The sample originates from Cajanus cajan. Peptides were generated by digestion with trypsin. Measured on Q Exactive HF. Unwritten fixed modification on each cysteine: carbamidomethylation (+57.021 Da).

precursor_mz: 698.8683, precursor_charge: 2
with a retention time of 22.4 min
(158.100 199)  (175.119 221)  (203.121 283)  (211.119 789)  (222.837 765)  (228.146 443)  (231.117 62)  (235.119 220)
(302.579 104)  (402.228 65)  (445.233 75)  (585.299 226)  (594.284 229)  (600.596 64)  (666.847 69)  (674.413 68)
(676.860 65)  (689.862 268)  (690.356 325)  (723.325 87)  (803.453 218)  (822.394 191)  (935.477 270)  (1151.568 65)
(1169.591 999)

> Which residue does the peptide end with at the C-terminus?
That is arginine (R).

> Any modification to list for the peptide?
None to report.

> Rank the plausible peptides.
ARPHLVESTSGSR
Estimated confidence: confident

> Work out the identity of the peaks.
175.119,y1
211.119,b2-17
228.146,b2
235.119,internal PH
402.228,b7(2+)
445.233,b4-17
585.299,y11(2+)
594.284,y6
674.413,b6
689.862,p-18(2+)
690.356,p-17(2+)
723.325,y7
803.453,b7
822.394,y8
935.477,y9
1169.591,y11

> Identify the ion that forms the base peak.
The m/z 1169.591 peak is y11, meaning the last 11 residues (PHLVESTSGSR), charge 1+.